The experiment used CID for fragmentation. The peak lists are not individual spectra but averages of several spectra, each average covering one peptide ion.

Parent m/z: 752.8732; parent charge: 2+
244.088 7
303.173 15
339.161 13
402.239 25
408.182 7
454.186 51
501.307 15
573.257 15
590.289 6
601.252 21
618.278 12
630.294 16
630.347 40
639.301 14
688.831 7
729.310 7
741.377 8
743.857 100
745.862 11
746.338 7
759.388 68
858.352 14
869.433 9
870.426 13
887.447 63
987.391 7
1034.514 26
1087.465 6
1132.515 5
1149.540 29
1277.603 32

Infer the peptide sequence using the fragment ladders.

In neutral form, the 2+ precursor at m/z 752.8732 has a mass of 1503.732 Da.

We read the y series from the C-terminus, starting from water plus a proton (19.018):
y2 303.173: +284.155 = maybe Q + R; order not shown
y3 402.239: +99.066 = V
y4 501.307: +99.068 = V
y5 630.347: +129.040 = E
y6 759.388: +129.041 = E
y7 887.447: +128.059 = Q
y8 1034.514: +147.067 = F
y9 1149.540: +115.026 = D
y10 1277.603: +128.063 = Q
Going from the last y ion to the whole peptide (MH+): 227.14 = maybe A + R, or L/I + N, or Q + V; order not shown

b series, N-terminal end first, starting from the mass of a proton (1.007):
b(n) 618.278: +617.271 = an unassigned stretch
b(n) 746.338: +128.060 = Q

So far the sequence reads <227.14>QDFQEEVV<284.155>, with masses in place of the unread parts.

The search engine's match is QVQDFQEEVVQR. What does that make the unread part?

227.14 = QV (calculated 227.127)
284.155 = QR (calculated 284.160)
Its calculated mass is 1503.732 Da, and the precursor gives 1503.732.

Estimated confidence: near certain
Peak identities:
| m/z | ion |
|---|---|
| 244.088 | int(QD) |
| 303.173 | y2 |
| 339.161 | b3-NH3 |
| 402.239 | y3 |
| 454.186 | b4-NH3 |
| 501.307 | y4 |
| 590.289 | a5 |
| 601.252 | b5-NH3 |
| 618.278 | b5 |
| 630.294 | y10-H2O++ |
| 630.347 | y5 |
| 639.301 | y10++ |
| 688.831 | y11++ |
| 729.310 | b6-NH3 |
| 741.377 | y6-H2O |
| 743.857 | parent-H2O++ |
| 746.338 | b6 |
| 759.388 | y6 |
| 858.352 | b7-NH3 |
| 869.433 | y7-H2O |
| 870.426 | y7-NH3 |
| 887.447 | y7 |
| 987.391 | b8-NH3 |
| 1034.514 | y8 |
| 1132.515 | y9-NH3 |
| 1149.540 | y9 |
| 1277.603 | y10 |